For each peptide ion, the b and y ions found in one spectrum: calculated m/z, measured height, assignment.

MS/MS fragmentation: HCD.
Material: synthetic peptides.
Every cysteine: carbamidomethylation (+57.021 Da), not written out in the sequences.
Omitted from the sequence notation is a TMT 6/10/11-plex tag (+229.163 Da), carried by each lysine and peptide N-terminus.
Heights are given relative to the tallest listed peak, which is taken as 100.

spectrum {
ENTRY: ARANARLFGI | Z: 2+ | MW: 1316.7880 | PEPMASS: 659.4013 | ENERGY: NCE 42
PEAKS
1017.595 : 5% [y9] | 869.527 : 5% [b6] | 861.494 : 37% [y8] | 790.457 : 12% [y7] | 713.426 : 35% [b5]
676.414 : 14% [y6] | 642.388 : 21% [b4] | 605.377 : 9% [y5] | 593.854 : 47% [b9²⁺] | 565.343 : 19% [b8²⁺]
528.346 : 12% [b3] | 509.301 : 7% [y9²⁺] | 491.809 : 7% [b7²⁺] | 457.308 : 21% [b2] | 449.276 : 2% [y4]
435.267 : 100% [b6²⁺] | 357.216 : 7% [b5²⁺] | 336.192 : 21% [y3] | 301.207 : 35% [b1] | 189.123 : 47% [y2]
132.102 : 23% [y1]
}

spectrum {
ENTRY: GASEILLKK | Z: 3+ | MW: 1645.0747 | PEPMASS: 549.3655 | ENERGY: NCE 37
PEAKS
1072.786 : 10% [y5] | 959.702 : 32% [y4] | 913.556 : 38% [b7] | 846.618 : 43% [y3] | 800.472 : 65% [b6]
733.534 : 43% [y2] | 687.387 : 76% [b5] | 680.452 : 27% [y8²⁺] | 644.934 : 78% [y7²⁺] | 635.910 : 54% [b8²⁺]
601.418 : 15% [y6²⁺] | 574.303 : 100% [b4] | 536.897 : 50% [y5²⁺] | 480.355 : 48% [y4²⁺] | 445.261 : 17% [b3]
423.812 : 31% [y3²⁺] | 376.276 : 78% [y1] | 367.270 : 18% [y2²⁺] | 358.229 : 26% [b2] | 287.192 : 26% [b1]
}

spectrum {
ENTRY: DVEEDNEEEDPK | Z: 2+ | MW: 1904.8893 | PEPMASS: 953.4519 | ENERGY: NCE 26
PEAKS
1561.707 : 2% [y11] | 1462.638 : 2% [y10] | 1433.575 : 70% [b10] | 1333.596 : 2% [y9] | 1318.548 : 4% [b9]
1204.553 : 2% [y8] | 1189.506 : 3% [b8] | 1089.526 : 5% [y7] | 1060.463 : 3% [b7] | 931.421 : 2% [b6]
846.441 : 2% [y5] | 817.378 : 10% [b5] | 717.398 : 2% [y4] | 702.351 : 3% [b4] | 588.355 : 3% [y3]
573.308 : 3% [b3] | 473.328 : 100% [y2] | 444.266 : 2% [b2] | 345.197 : 5% [b1]
}

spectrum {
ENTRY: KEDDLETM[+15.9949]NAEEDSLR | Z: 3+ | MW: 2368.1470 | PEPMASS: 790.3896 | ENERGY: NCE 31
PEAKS
1538.664 : 6% [y13] | 1423.637 : 12% [y12] | 1310.553 : 4% [y11] | 1289.699 : 2% [b7] | 1188.651 : 9% [b6]
1181.510 : 9% [y10] | 1098.025 : 5% [b15²⁺] | 1080.463 : 5% [y9] | 1059.609 : 3% [b5] | 1041.483 : 3% [b14²⁺]
997.967 : 16% [b13²⁺] | 946.525 : 7% [b4] | 940.453 : 5% [b12²⁺] | 933.427 : 20% [y8] | 875.932 : 9% [b11²⁺]
831.498 : 3% [b3] | 819.384 : 13% [y7] | 811.411 : 11% [b10²⁺] | 775.892 : 12% [b9²⁺] | 748.347 : 14% [y6]
718.871 : 10% [b8²⁺] | 645.353 : 21% [b7²⁺] | 619.305 : 14% [y5] | 594.829 : 49% [b6²⁺] | 591.259 : 2% [y10²⁺]
587.428 : 2% [b1] | 540.735 : 1% [y9²⁺] | 530.308 : 18% [b5²⁺] | 490.262 : 9% [y4] | 473.766 : 100% [b4²⁺]
416.252 : 52% [b3²⁺] | 375.235 : 36% [y3] | 358.739 : 5% [b2²⁺] | 294.218 : 3% [b1²⁺] | 288.203 : 2% [y2]
175.119 : 15% [y1]
}

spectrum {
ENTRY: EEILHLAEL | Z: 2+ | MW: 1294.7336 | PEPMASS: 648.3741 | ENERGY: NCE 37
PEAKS
851.482 : 8% [b5] | 714.424 : 96% [b4] | 601.339 : 33% [b3] | 582.827 : 6% [b8²⁺] | 582.325 : 2% [y5]
518.305 : 11% [b7²⁺] | 488.255 : 15% [b2] | 482.787 : 19% [b6²⁺] | 426.245 : 100% [b5²⁺] | 404.750 : 2% [y7²⁺]
359.213 : 3% [b1] | 261.145 : 1% [y2] | 132.102 : 1% [y1]
}

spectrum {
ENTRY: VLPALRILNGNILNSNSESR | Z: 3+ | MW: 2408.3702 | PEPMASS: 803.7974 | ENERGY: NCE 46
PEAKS
1530.787 : 6% [y14] | 1417.703 : 11% [y13] | 1390.873 : 4% [b11] | 1304.619 : 13% [y12] | 1190.576 : 13% [y11]
1133.555 : 4% [y10] | 1041.077 : 4% [y19²⁺] | 1019.512 : 7% [y9] | 984.535 : 8% [y18²⁺] | 906.428 : 20% [y8]
866.046 : 6% [b14²⁺] | 809.024 : 4% [b13²⁺] | 793.344 : 19% [y7] | 752.482 : 14% [b12²⁺] | 723.497 : 16% [b5]
695.940 : 66% [b11²⁺] | 679.301 : 16% [y6] | 638.919 : 11% [b10²⁺] | 610.413 : 68% [b4] | 592.269 : 7% [y5]
553.387 : 2% [b8²⁺] | 539.375 : 9% [b3] | 496.845 : 1% [b7²⁺] | 478.226 : 13% [y4] | 442.323 : 100% [b2]
440.303 : 13% [b6²⁺] | 391.194 : 6% [y3] | 329.239 : 96% [b1] | 262.151 : 73% [y2] | 175.119 : 61% [y1]
}

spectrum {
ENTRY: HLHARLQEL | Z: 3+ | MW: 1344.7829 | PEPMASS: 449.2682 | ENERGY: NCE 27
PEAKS
866.484 : 12% [y7] | 729.425 : 51% [y6] | 658.388 : 9% [y5] | 617.372 : 11% [b3] | 607.851 : 100% [b8²⁺]
543.330 : 49% [b7²⁺] | 490.288 : 6% [y8²⁺] | 480.313 : 45% [b2] | 479.301 : 10% [b6²⁺] | 433.746 : 37% [y7²⁺]
422.759 : 11% [b5²⁺] | 367.229 : 47% [b1] | 344.708 : 3% [b4²⁺] | 309.190 : 31% [b3²⁺] | 184.118 : 4% [b1²⁺]
132.102 : 34% [y1]
}